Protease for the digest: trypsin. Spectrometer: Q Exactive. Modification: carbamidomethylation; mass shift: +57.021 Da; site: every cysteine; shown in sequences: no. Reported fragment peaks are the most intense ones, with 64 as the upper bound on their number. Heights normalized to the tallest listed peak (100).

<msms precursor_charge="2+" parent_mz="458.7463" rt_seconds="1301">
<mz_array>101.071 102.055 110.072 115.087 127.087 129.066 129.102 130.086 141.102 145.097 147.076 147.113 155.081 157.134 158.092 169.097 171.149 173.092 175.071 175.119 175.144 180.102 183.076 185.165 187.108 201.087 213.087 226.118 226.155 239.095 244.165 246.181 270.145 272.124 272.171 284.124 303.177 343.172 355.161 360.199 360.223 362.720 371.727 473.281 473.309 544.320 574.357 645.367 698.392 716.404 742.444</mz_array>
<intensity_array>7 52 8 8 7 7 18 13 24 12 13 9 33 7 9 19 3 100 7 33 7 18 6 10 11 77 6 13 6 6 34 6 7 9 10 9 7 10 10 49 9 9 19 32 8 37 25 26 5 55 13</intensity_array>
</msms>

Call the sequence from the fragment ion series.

The precursor is at m/z 458.7463, its charge is 2+, and its neutral mass is 915.478 Da.

y series, C-terminal end first, starting from the mass of water plus a proton (19.018):
y1 175.119: +156.101 = R
y? 303.177: +128.058 = a mass that would fit Q, or A + G
y? 360.199: +57.022 = G
y? 473.281: +113.082 = L/I
y? 544.320: +71.039 = A
y? 645.367: +101.047 = T
y? 716.404: +71.037 = A
Mass difference, last y ion to MH+: 200.08 = a mass that would fit A + E

b series, N-terminal end first, starting from the mass of a proton (1.007):
b2 201.087: +200.080 = a mass that would fit A + E
b3 272.124: +71.037 = A

Combined: <gap 200.080>ATALG<gap 128.058>R. These steps give only the mass of each gap. L is written for L/I.

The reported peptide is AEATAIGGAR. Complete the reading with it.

200.080 Da is AE, whose residues add up to 200.080.
128.058 Da is GA, whose residues add up to 128.059.
Calculated mass 915.477 Da; observed 915.478 Da.

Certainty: 0.99
Identified fragments: 173.092 a2, 201.087 b2, 716.404 y8, 102.055 immonium E, 360.199 y4, 544.320 y6, 175.119 y1, 473.281 y5, 645.367 y7, 355.161 b4-H2O, 343.172 y4-NH3, 158.092 y1-NH3, 272.124 b3, 303.177 y3, 101.071 int(GA-CO), 129.066 int(GA), 183.076 b2-H2O, 698.392 y8-H2O